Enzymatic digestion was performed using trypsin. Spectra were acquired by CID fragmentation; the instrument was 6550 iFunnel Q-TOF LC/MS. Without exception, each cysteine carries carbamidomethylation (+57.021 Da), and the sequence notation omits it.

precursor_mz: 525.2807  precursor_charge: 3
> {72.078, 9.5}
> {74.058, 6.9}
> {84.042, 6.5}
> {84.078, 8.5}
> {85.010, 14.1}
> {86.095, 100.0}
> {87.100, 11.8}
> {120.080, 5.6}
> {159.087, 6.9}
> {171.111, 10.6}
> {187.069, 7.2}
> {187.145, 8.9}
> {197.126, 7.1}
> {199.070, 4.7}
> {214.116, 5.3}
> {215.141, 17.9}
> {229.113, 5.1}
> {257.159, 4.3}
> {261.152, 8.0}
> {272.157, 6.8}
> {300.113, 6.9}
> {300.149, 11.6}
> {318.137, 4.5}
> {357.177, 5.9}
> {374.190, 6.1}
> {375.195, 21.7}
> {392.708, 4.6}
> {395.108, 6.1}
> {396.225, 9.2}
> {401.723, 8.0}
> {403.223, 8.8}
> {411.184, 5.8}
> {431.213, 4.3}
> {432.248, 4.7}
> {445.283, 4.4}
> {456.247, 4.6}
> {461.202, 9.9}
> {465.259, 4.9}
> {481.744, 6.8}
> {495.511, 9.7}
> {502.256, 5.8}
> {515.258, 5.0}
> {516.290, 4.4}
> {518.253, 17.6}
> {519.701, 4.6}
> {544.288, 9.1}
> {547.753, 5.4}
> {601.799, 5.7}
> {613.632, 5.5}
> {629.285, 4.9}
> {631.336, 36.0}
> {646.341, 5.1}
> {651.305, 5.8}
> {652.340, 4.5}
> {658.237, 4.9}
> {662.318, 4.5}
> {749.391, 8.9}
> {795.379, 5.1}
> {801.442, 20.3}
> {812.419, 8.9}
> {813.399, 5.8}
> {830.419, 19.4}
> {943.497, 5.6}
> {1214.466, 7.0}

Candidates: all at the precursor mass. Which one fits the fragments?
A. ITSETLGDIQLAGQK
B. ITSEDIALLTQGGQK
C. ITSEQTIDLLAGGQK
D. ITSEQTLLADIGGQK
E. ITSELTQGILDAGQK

The answer is ITSELTQGILDAGQK, option E. The b and y ions that match come to 4 for A, 2 for B, 3 for C, 3 for D and 10 for E.

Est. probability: 90%
Peak labels: 74.058 is y1^2; 86.095 is imm(L/I); 87.100 is imm(L/I) iso1; 171.111 is int(GI); 187.069 is int(DA); 187.145 is a2; 197.126 is b2-H2O; 215.141 is b2; 257.159 is y2-H2O; 357.177 is int(LDAG); 392.708 is y8-NH3^2; 403.223 is y4; 431.213 is b4; 456.247 is y9-H2O^2; 465.259 is y9^2; 518.253 is y5; 544.288 is b5; 631.336 is y6; 801.442 is y8; 812.419 is b8-H2O; 813.399 is b8-NH3; 830.419 is b8; 943.497 is b9